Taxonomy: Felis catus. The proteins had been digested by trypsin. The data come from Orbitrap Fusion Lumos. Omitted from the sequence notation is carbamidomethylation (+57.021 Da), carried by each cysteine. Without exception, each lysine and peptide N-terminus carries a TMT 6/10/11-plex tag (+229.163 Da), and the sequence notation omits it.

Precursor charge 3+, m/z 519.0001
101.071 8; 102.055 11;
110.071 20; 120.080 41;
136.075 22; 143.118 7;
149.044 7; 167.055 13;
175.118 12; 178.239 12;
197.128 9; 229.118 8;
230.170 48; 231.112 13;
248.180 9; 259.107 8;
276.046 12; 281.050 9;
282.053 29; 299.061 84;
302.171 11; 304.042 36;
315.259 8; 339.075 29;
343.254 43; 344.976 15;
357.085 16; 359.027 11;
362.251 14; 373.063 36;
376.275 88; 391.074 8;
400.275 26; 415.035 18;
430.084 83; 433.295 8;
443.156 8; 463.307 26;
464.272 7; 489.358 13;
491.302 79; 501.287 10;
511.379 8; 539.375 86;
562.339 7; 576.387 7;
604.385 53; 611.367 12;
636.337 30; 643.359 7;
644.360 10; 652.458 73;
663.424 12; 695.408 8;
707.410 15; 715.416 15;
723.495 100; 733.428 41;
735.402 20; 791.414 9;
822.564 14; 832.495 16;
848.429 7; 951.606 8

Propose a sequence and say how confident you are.
IPVIAVELDK
Estimated probability: 99%

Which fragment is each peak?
{"102.055": "imm E", "197.128": "int(PV)", "229.118": "int(VE)", "230.170": "tag ion", "315.259": "a1", "343.254": "b1", "376.275": "y1", "491.302": "y2", "511.379": "a3", "539.375": "b3", "604.385": "y3", "652.458": "b4", "715.416": "y4-H2O", "723.495": "b5", "733.428": "y4", "822.564": "b6", "832.495": "y5", "951.606": "b7"}

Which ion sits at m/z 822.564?
For m/z 822.564, the assignment is b6: the first 6 residues (IPVIAV), charge 1+.

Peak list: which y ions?
y1, y2, y3, y4 and y5.

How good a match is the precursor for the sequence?
m/z (calc) = 519.0006; error = -0.9 ppm.

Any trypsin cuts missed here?
It has none.